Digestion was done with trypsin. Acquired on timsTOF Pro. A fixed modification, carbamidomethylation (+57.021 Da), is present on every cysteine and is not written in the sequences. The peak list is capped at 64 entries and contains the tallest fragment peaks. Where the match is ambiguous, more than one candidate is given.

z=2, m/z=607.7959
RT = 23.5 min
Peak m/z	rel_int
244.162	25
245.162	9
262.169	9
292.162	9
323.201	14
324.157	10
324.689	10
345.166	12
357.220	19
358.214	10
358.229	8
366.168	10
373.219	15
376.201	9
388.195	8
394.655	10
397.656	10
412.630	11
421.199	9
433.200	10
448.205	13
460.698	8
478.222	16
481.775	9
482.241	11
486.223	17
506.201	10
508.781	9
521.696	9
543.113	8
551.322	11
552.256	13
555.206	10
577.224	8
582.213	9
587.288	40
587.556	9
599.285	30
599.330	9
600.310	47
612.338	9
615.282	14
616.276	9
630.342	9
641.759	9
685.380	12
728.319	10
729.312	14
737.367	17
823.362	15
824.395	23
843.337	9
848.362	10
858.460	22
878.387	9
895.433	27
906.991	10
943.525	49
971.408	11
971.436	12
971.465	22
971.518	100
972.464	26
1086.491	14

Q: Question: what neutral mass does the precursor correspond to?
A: From (m/z − 1.00728) × 2 we get 1213.577 Da.

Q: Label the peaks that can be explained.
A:
- 244.162: y2 +PK
- 600.310: y5 +PQM
- 737.367: y6 +H
- 824.395: y7 +S
- 971.465: y8 +F
- 1086.491: y9 +D
- 478.222: b4
- 615.282: b5 +H
- 971.436: b8 +PQM
- 486.223: b8++
- 823.362: b7-NH3
- 587.288: a5
- 599.285: precursor-NH3++
- 972.464: y8 isotope

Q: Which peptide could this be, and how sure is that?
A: KDFSHPQMPK, high, 99%